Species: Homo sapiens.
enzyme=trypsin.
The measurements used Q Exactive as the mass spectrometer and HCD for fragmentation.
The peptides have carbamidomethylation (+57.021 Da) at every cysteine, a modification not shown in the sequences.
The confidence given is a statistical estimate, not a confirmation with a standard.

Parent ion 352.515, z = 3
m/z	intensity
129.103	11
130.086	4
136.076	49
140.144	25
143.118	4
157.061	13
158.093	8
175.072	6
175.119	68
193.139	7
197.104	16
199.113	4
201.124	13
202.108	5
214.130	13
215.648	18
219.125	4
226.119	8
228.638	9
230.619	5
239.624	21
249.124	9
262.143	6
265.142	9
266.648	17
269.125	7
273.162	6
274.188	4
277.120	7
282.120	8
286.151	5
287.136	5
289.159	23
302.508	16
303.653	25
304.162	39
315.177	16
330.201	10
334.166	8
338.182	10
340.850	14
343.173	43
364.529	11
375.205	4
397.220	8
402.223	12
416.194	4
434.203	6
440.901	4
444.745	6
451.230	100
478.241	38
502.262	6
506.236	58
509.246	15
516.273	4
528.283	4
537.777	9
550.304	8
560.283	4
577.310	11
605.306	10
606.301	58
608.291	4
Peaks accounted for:
175.119	y1
304.162	y2
451.230	y3
226.119	y3(2+)
550.304	y4
214.130	b2
343.173	b3
506.236	b4
605.306	b5
158.093	y1-NH3
286.151	y2-H2O
287.136	y2-NH3
434.203	y3-NH3
266.648	y4-H2O(2+)
197.104	b2-NH3
315.177	a3
478.241	a4
577.310	a5
249.124	FE-CO internal
277.120	FE internal
136.076	imm(Y)
Match: GRQ[+0.9840]YVFER (99%)
Formula: C47H70N14O14
Matched intensity: 54%
Cleavages seen: 6 of 7
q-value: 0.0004
Protein: Beta-crystallin B3 (CRYBB3, P26998)
Protein positions: 168-175
Neutral mass: 1054.523 Da
Residues whose order the peaks leave open: G1-R2